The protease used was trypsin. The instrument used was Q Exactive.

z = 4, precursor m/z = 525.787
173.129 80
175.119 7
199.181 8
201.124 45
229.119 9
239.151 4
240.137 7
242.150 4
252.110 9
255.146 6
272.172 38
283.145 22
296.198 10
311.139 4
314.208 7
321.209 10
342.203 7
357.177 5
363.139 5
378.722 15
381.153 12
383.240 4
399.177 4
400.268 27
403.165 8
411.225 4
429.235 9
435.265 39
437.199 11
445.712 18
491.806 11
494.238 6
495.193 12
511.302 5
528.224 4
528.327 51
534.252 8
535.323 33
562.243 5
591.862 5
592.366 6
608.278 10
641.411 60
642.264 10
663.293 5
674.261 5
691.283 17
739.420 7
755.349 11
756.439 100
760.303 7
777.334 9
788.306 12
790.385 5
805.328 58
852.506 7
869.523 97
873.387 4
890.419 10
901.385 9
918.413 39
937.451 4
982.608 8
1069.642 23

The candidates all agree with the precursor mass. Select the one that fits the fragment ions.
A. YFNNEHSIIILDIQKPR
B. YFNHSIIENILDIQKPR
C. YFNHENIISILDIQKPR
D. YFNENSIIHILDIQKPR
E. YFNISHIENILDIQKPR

The answer is YFNHENIISILDIQKPR, option C. Matches among the b and y ions: 15 for A, 14 for B, 21 for C, 13 for D and 13 for E.

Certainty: 0.99
Explained peaks:
173.129 → internal IS-CO
175.119 → y1
201.124 → internal IS
229.119 → internal LD
242.150 → internal IQ
252.110 → internal NH
255.146 → y2-NH3
272.172 → y2
283.145 → a2
296.198 → internal IIS-H2O
311.139 → b2
314.208 → internal IIS
321.209 → y5 2+
342.203 → internal ILD
357.177 → internal ENI
378.722 → y6 2+
381.153 → internal NHE
383.240 → y3-NH3
399.177 → internal FNH
400.268 → y3
403.165 → b6 2+
429.235 → internal SILD
435.265 → y7 2+
491.806 → y8 2+
494.238 → internal HENI
495.193 → internal NHEN
511.302 → y4-NH3
528.224 → internal FNHE
528.327 → y4
535.323 → y9 2+
562.243 → b4
591.862 → y10 2+
592.366 → y10 2+ iso1
641.411 → y5
663.293 → a5
674.261 → b5-NH3
691.283 → b5
756.439 → y6
777.334 → a6
788.306 → b6-NH3
805.328 → b6
869.523 → y7
890.419 → a7
901.385 → b7-NH3
918.413 → b7
982.608 → y8
1069.642 → y9